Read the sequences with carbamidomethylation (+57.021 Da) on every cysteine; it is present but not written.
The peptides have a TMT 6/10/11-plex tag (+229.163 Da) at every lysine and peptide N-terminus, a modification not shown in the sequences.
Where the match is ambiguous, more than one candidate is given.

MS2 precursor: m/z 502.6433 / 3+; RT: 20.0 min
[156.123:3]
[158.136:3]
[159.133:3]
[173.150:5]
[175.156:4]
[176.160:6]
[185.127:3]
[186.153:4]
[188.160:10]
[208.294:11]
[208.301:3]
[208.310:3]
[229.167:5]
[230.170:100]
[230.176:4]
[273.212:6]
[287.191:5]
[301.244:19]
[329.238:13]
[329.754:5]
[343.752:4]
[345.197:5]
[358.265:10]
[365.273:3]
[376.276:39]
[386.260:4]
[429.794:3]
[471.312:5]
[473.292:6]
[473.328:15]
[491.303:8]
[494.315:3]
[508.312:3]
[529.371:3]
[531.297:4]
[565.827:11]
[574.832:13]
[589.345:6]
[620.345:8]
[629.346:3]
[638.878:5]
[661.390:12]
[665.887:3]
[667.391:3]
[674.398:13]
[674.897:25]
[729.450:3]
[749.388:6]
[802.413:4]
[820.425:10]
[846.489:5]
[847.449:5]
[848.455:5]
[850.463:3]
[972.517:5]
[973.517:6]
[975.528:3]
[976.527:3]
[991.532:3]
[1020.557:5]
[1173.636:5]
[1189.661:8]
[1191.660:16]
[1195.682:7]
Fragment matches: 376.28 y1 +K | 491.30 y2 +D | 620.35 y3 +E | 749.39 y4 +E | 820.43 y5 +A | 589.35 y6^2+ +K | 329.24 b1 +V | 343.75 b2^2+ +K | 508.31 b5^2+ +AEE | 565.83 b6^2+ +D | 358.27 y1-H2O | 473.29 y2-H2O | 802.41 y5-H2O | 301.24 a1 | 230.17 tag ion
Candidates, best first: {"VKAEEDK": "99%"}
Elemental formula: C58[13C]12H119N12[15N]3O20
Matched intensity: 46%
Cleavages seen: 6 of 6
Taxon: Homo sapiens

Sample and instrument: Derived from Homo sapiens. Recorded for this sample: run type: fraction series; material: cells; fraction: 3. The peptides come from proteins digested with trypsin. Acquisition: HCD on Q Exactive HF.